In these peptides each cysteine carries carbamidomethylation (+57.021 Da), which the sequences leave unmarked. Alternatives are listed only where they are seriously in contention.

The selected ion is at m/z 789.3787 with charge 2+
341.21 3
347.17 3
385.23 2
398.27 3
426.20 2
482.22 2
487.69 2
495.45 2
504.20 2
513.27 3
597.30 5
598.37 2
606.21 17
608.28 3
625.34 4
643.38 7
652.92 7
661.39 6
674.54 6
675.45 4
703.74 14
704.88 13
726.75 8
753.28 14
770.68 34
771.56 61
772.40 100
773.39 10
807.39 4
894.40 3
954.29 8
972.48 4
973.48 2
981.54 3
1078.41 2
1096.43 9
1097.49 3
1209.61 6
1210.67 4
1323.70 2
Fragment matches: y5 606.21; y7 807.39; y8 894.40; y9 981.54; y10 1096.43; y11 1209.61; b6 597.30; b8 771.56; b10 972.48; y10-H2O 1078.41; y12-H2O^2+ 652.92; b8-H2O 753.28; a4 341.21; b6 isotope 598.37; b10 isotope 973.48; y10 isotope 1097.49; y11 isotope 1210.67
Best hit: SPAILDSSSNPTNM[Oxidation]K
Confidence in the match: 99%
Runners-up: none
Modified residues: oxidation on M14
Elemental formula: C64H108N18O26S
Monoisotopic mass: 1576.7403 Da
Mass error: +1.6 ppm
Share of listed intensity explained: 39%
Cleavages seen: 6 of 14
Neutral mass: 1576.743 Da
Stretches of unproven order: S1-I4, S9-N10, P11-K15

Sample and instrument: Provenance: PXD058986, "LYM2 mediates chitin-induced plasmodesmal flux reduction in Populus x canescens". The biological source of the sample is Populus tremula x Populus alba. Experimental condition: strain: INRA 717-1B4; material: leaf; extract: chitin bead affinity pull-down, SDS-PAGE gel slice in-gel tryptic digest. Protein digestion was performed with trypsin. Spectra from LTQ Orbitrap Velos. MS2 resolution: low (0.5 m/z tolerance).